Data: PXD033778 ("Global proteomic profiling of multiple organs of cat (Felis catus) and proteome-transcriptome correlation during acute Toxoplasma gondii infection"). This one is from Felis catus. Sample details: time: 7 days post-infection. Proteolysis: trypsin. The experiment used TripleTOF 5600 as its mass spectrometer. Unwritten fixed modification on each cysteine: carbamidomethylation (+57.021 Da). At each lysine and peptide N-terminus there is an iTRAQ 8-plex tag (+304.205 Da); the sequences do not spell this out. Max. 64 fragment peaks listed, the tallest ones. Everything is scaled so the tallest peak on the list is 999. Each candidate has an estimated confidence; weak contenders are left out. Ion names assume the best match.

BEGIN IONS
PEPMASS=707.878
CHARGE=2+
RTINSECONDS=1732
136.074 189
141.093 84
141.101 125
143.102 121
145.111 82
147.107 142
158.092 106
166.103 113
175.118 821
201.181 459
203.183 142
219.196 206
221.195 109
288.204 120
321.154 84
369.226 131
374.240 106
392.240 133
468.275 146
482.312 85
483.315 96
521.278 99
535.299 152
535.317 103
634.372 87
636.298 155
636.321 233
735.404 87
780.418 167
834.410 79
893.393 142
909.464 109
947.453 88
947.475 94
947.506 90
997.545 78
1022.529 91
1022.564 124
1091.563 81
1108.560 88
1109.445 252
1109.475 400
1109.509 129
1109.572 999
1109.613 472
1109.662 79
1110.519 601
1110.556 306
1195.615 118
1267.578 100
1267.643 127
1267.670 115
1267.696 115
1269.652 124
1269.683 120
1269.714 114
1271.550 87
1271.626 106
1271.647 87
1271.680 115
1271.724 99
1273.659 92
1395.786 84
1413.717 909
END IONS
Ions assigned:
| m/z | ion |
|---|---|
| 175.12 | y1 +R |
| 834.41 | y7 |
| 947.48 | y8 +L |
| 468.28 | b1 +Y |
| 158.09 | y1-NH3 |
| 136.07 | immonium Y |
Peptide: YLSQIESDR (prob. 90%)
Modifications: only the fixed ones | Molecular formula: C54[13C]7H99N16[15N]O21 | Theoretical neutral mass: 1413.7407 Da | Backbone bonds with an ion: 3 of 8 | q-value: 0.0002 | Organism: Felis catus